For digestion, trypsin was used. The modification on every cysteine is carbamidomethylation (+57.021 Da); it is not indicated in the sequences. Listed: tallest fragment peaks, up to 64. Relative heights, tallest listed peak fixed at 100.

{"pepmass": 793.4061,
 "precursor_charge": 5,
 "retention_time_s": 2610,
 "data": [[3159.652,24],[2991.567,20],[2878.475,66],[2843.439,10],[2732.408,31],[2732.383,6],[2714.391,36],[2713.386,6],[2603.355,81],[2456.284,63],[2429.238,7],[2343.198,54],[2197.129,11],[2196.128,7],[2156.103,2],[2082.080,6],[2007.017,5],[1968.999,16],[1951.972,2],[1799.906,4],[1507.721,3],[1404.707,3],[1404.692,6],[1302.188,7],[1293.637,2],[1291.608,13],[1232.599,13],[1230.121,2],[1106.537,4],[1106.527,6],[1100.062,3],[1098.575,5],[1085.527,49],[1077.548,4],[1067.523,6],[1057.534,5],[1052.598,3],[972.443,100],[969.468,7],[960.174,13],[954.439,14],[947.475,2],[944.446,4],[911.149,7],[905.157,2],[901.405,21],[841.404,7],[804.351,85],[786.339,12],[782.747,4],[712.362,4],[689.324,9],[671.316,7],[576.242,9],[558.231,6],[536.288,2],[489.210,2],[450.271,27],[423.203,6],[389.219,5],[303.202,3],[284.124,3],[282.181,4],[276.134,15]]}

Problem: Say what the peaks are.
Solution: 303.20 y3+ +GVK; 450.27 y4+ +F; 712.36 y6+ +FD; 841.40 y7+ +E; 969.47 y8+ +Q; 1106.53 y9+ +H; 1291.61 y11+ +GQ; 1404.69 y12+ +I; 1969.00 y17+; 2082.08 y18+ +L; 2196.13 y19+ +N; 1098.58 y19++; 2343.20 y20+ +F; 2456.28 y21+ +L; 2603.36 y22+ +F; 1302.19 y22++; 911.15 y23+++ +Q; 2878.48 y24+ +F; 2991.57 y25+ +I; 3159.65 y27+ +PA; 489.21 b4+; 576.24 b5+ +S; 689.32 b6+ +L; 804.35 b7+ +D; 901.41 b8+ +P; 972.44 b9+ +A; 1085.53 b10+ +I; 1232.60 b11+ +F; 1507.72 b13+ +QF; 1951.97 y17-NH3+; 2713.39 y23-H2O+; 2714.39 y23-NH3+; 558.23 b5-H2O+; 671.32 b6-H2O+; 786.34 b7-H2O+; 954.44 b9-H2O+; 1067.52 b10-H2O+; 944.45 a9+; 1057.53 a10+; 276.13 FQ internal; 282.18 PAI internal; 284.12 DPA internal; 389.22 IFQ internal; 423.20 FQF internal; 536.29 IFQF internal; 2197.13 y19+ isotope

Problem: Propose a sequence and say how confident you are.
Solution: HTSYSLDPAIFQFLFNLGIRTHIGQHQEFDFGVK
How sure: near certain
Alternatives: none